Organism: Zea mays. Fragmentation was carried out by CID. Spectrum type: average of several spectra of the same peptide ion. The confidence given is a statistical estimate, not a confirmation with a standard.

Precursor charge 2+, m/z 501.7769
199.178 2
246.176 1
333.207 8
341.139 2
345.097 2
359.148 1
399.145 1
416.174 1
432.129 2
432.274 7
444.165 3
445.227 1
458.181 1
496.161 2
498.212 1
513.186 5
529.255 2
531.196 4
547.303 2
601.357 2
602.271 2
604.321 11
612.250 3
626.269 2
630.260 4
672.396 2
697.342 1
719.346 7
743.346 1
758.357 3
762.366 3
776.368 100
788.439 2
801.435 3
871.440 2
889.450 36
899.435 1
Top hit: ILGDGDVSVK
Reliability: very strong, 99%
Elemental formula: C43H75N11O16; Theoretical neutral mass: 1001.5393 Da; Backbone bonds with an ion: 8 of 9
Fragment annotation:
* 776.368 = y8
* 889.450 = y9
* 604.321 = y6
* 333.207 = y3
* 719.346 = y7
* 432.274 = y4
* 758.357 = y8-H2O
* 871.440 = y9-H2O
* 199.178 = a2
* 547.303 = y5
* 345.097 = internal GDGD
* 246.176 = y2
* 445.227 = y9^2
* 359.148 = internal GDVS